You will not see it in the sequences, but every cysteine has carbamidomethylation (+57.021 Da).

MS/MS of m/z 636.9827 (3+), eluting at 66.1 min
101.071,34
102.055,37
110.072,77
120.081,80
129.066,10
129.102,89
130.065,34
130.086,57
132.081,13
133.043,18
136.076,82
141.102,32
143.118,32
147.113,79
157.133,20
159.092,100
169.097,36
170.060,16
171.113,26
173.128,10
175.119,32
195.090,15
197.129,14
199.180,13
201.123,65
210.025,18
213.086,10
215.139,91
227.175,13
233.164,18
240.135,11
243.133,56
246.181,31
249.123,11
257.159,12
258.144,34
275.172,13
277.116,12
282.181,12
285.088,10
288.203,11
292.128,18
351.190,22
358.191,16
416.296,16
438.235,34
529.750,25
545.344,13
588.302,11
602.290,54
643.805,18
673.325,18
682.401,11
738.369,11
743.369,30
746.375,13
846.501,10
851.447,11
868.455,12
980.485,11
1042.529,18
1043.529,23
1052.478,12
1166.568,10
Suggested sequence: GHRPGTHWEIDFTEVK (confidence 99%)
Modified residues: none | Mass error: -0.8 ppm | Intensity explained: 40% | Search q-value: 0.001
Interpreted peaks: 159.092 [imm W]; 129.102 [y1-H2O]; 120.081 [imm F]; 147.113 [y1]; 110.072 [imm H]; 130.086 [y1-NH3]; 102.055 [imm E]; 246.181 [y2]; 743.369 [b7]; 529.750 [b9++]; 351.190 [b3]; 643.805 [b11++]; 358.191 [y3-NH3]; 195.090 [b2]; 738.369 [y6]; 980.485 [y8]; 588.302 [b6-H2O]; 851.447 [y7]; 1166.568 [y9]

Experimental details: Species in the dataset: Homo sapiens and Mus musculus. Digestion of the proteins employed trypsin. The technique used to fragment the peptides was HCD.